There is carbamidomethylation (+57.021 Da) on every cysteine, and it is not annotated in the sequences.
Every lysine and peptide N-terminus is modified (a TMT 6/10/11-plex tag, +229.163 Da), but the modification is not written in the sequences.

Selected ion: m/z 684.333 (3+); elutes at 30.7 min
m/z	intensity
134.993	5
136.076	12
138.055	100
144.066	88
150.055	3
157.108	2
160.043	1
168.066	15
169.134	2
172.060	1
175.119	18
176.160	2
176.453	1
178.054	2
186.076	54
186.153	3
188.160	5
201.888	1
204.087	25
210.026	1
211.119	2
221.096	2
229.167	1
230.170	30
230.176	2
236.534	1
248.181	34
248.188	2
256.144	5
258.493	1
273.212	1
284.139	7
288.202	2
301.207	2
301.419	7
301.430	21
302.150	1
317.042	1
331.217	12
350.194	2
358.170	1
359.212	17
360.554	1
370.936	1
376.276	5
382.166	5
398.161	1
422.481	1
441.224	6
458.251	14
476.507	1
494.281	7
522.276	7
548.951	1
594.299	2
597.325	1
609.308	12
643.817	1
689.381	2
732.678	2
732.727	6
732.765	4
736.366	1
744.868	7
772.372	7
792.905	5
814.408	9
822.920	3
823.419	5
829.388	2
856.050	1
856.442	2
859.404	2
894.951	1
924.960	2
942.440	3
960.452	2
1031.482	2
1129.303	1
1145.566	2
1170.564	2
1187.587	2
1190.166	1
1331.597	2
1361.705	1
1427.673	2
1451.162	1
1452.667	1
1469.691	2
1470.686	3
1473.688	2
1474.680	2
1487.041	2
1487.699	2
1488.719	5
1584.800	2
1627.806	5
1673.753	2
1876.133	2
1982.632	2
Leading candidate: EYSYSTARPWR, carrying O-linked sugar of composition HexNAc2 (+406.159 Da) at an undetermined site
Reliability: strong, 90%
Runners-up: none
Matched peaks: {"175.119": "y(1)", "458.251": "y(3)", "643.817": "y(10)++", "359.212": "b(1)", "522.276": "b(2)", "609.308": "b(3)", "772.372": "b(4)", "859.404": "b(5)", "960.452": "b(6)", "1031.482": "b(7)", "1187.587": "b(8)", "594.299": "b(8)++", "157.108": "y(1)-H2O", "441.224": "y(3)-NH3", "597.325": "y(4)-NH3", "856.442": "y(7)-NH3", "942.440": "b(6)-H2O", "1170.564": "b(8)-NH3", "331.217": "a(1)", "494.281": "a(2)", "138.055": "ox HexNAc fragment", "144.066": "ox HexNAc fragment", "168.066": "ox HexNAc-2H2O", "186.076": "ox HexNAc-H2O", "204.087": "ox HexNAc", "548.951": "Y0+++", "822.920": "Y0++", "256.144": "internal PW-CO", "284.139": "internal PW", "136.076": "imm Y", "230.170": "cleaved tag", "823.419": "Y0++ M+1"}

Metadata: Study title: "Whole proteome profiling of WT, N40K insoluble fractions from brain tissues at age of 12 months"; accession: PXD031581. The sample was obtained from Mus musculus. Recorded for this sample: run type: fraction series; material: hippocampus; time: 12 months of age; extract: RIPA-insoluble fraction (8 M urea, 2% SDS); tmt mix: wild type and N40K transgenic; fraction: 36. The proteins were cleaved with trypsin. Fragmentation by HCD; spectra measured on Q Exactive HF.